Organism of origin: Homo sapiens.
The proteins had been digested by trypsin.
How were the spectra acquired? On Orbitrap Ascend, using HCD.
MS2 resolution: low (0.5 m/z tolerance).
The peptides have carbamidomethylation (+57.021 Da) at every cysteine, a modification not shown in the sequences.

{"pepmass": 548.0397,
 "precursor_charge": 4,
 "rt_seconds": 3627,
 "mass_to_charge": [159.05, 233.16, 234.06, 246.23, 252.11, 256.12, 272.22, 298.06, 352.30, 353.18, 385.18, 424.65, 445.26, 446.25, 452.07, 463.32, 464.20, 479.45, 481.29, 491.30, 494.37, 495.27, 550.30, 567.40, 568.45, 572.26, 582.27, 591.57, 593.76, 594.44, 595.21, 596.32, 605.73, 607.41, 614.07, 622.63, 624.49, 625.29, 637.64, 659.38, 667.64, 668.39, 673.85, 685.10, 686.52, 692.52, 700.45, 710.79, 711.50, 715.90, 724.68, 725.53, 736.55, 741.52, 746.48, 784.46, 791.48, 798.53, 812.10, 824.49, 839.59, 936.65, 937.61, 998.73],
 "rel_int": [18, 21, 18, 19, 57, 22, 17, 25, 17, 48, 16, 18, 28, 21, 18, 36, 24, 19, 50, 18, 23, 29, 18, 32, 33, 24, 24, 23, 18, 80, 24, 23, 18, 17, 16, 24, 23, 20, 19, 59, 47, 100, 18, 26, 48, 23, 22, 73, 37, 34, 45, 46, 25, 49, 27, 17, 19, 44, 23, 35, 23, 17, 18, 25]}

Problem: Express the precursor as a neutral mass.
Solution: Evaluating 4 × (m/z − 1.00728) gives 2188.130 Da.

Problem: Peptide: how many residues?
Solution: Its length is 19 residues.

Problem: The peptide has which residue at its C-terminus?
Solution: It is lysine (K).

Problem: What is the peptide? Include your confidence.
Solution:
  LK(+8)GEMMDLQHGSLFLQTPK(+8), very strong, 99%

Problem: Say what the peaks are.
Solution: {"b2-NH3+": 233.16, "y2+": 252.11, "y3+": 353.18, "y4+": 481.29, "b5-NH3+": 550.30, "b5+": 567.40, "y10++": 568.45, "y5+": 594.44, "b12++": 668.39, "b13++": 724.68, "y6+": 741.52, "y13++": 746.48, "b14++": 798.53, "y14++": 812.10, "y9+": 998.73}

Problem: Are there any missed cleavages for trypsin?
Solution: No site was missed.

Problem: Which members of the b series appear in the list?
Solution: b5, b12, b13 and b14.

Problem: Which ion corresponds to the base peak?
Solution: m/z: 668.39 | Ion: b12++ | Description: the first 12 residues (LKGEMMDLQHGS), charge 2+